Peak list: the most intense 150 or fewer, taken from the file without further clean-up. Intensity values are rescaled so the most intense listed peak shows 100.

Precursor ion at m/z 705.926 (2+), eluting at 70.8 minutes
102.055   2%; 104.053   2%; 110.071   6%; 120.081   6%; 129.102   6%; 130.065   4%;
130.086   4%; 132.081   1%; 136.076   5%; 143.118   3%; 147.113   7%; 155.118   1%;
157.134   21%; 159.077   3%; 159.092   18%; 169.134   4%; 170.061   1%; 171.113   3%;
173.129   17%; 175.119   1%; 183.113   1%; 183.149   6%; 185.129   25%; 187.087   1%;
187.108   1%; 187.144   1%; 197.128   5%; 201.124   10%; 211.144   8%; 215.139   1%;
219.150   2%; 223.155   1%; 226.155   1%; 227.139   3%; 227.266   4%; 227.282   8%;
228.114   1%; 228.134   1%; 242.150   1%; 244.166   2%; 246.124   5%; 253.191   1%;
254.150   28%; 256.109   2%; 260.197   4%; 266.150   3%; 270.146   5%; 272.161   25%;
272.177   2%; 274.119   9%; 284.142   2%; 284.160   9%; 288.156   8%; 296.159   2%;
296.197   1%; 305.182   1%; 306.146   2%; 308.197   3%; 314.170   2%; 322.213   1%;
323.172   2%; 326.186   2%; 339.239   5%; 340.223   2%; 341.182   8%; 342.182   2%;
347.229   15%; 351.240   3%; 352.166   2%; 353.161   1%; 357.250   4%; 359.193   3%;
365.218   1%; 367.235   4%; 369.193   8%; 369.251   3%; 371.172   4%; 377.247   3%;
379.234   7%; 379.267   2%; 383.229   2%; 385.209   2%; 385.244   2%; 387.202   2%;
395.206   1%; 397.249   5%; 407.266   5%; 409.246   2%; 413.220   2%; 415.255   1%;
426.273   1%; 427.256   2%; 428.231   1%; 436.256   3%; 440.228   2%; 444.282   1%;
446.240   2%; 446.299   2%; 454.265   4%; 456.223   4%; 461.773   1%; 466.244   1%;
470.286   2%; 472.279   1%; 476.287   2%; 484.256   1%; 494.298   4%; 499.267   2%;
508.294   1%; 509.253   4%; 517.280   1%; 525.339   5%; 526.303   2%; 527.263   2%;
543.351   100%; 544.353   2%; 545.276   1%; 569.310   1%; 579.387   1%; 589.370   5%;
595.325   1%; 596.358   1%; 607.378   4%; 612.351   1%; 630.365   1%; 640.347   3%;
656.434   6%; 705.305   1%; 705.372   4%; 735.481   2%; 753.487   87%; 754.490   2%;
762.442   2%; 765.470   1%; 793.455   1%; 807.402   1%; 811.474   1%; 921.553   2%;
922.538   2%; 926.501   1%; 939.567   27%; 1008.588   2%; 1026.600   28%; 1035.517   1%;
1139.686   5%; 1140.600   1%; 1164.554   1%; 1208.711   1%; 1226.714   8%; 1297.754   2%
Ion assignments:
ion	m/z
y5	543.351
y7	753.487
b3-H2O	254.150
y9	1026.600
y8	939.567
b2	185.129
b3	272.161
a2	157.134
immonium W	159.092
internal-SL-CO	173.129
y3	347.229
internal-SL	201.124
internal-SW	274.119
internal-PVS	284.160
internal-PI	211.144
internal-LSW-H2O	369.193
y11	1226.714
internal-SLS	288.156
y1	147.113
y1-H2O	129.102
y6	656.434
internal-PI-CO	183.149
internal-SLS-H2O	270.146
internal-PV	197.128
y5-H2O	525.339
y10	1139.686
internal-PIPV	407.266
internal-SW-CO	246.124
internal-PV-CO	169.134
internal-SWP	371.172
y2	260.197
a4	357.250
b4-H2O	367.235
b5-H2O	454.265
internal-PIPVSL	607.378
y1-NH3	130.086
internal-PIPVS	494.298
internal-AS	159.077
internal-ASLS	359.193
internal-PVS-H2O	266.150
b6-H2O	640.347
internal-PIP	308.197
y7^2+	377.247
internal-SW-H2O	256.109
y4	446.299
internal-LSW	387.202
y8^2+	470.286
y9-H2O	1008.588
y7-H2O	735.481
b4	385.244
y12	1297.754
a3	244.166
y8-H2O	921.553
y7 isotope	754.490
internal-WP	284.142
y5 isotope	544.353
y8-NH3	922.538
internal-SWP-H2O	353.161
internal-LSWP	484.256
y8-NH3^2+	461.773
internal-SL-H2O	183.113
b5	472.279
internal-VS	187.108
a5	444.282
y11-H2O	1208.711
Assignment: LASLSWPIPVSLK (0.99)
Modified residues: none
Formula: C68H111N15O17
Theoretical neutral mass: 1409.8282 Da
Intensity explained: 76%
Bond coverage: 12 of 12
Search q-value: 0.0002
Cleavage: one end was not made by the enzyme

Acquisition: The protease used was trypsin. Tandem mass spectra were obtained by HCD.